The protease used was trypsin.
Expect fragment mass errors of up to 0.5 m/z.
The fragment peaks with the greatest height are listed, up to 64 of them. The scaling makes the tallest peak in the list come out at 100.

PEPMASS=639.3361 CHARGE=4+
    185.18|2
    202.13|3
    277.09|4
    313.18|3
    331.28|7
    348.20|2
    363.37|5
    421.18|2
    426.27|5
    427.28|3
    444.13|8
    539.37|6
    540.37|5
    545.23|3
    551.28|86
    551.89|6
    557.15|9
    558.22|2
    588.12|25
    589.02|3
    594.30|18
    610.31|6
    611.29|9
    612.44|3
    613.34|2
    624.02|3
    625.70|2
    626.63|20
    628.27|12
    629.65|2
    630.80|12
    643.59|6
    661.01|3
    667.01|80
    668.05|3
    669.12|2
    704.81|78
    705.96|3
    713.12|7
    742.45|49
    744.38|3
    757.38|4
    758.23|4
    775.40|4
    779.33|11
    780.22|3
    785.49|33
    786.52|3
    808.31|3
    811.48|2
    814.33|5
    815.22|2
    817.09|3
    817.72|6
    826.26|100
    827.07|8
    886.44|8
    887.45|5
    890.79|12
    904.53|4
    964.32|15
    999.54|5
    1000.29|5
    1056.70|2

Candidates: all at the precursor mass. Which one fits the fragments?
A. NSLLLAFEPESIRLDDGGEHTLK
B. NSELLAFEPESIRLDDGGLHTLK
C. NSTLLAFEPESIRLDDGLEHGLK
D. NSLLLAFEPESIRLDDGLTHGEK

B. In terms of matched b and y ions, the counts are 5 for A, 25 for B, 6 for C and 4 for D.

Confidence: 99%
Annotated peaks:
611.29	y5
826.26	y15++
551.28	y15+++
890.79	y16++ +E
964.32	y17++ +F
999.54	y18++ +A
667.01	y18+++
742.45	y20+++ +LL
785.49	y21+++ +E
202.13	b2 +NS
444.13	b4 +EL
557.15	b5 +L
628.27	b6 +A
775.40	b7 +F
904.53	b8 +E
588.12	y16-H2O+++
610.31	b6-H2O
757.38	b7-H2O
886.44	b8-H2O
594.30	y5-NH3 or y16+++
779.33	y21-H2O+++ or y21-NH3+++
558.22	b5 13C
612.44	y5 13C